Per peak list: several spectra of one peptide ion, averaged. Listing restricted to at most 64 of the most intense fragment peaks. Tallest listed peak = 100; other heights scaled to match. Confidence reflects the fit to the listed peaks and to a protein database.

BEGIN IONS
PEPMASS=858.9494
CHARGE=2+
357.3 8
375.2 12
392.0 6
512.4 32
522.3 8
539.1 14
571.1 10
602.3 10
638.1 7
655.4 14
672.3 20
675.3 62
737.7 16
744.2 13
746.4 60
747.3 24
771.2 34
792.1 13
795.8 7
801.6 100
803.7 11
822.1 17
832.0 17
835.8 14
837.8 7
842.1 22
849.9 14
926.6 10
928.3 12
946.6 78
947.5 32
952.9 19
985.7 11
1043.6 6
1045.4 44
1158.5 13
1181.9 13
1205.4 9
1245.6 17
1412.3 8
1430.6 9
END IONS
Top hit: DQLDSLVSIAYHSLR
Est. probability: 0.99
PTMs: none | Backbone bonds with an ion: 10 of 14 | Protein match: eIF-2-alpha kinase activator gcn1 (gcn1, Q10105) | Location: 2209-2223
Peaks accounted for: 375.2: y3, 512.4: y4, 655.4: b6-NH3, 672.3: b6, 675.3: y5, 737.7: y13²⁺, 746.4: y6, 747.3: y6 13C, 771.2: b7, 801.6: y14²⁺, 849.9: precursor-H2O²⁺, 946.6: y8, 947.5: y8 13C, 1045.4: y9, 1158.5: y10, 1205.4: b11, 1245.6: y11

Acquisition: The sample was taken from Schizosaccharomyces pombe. Note that fragmentation was by CID. The fragment scans are low resolution (about ±0.5 m/z).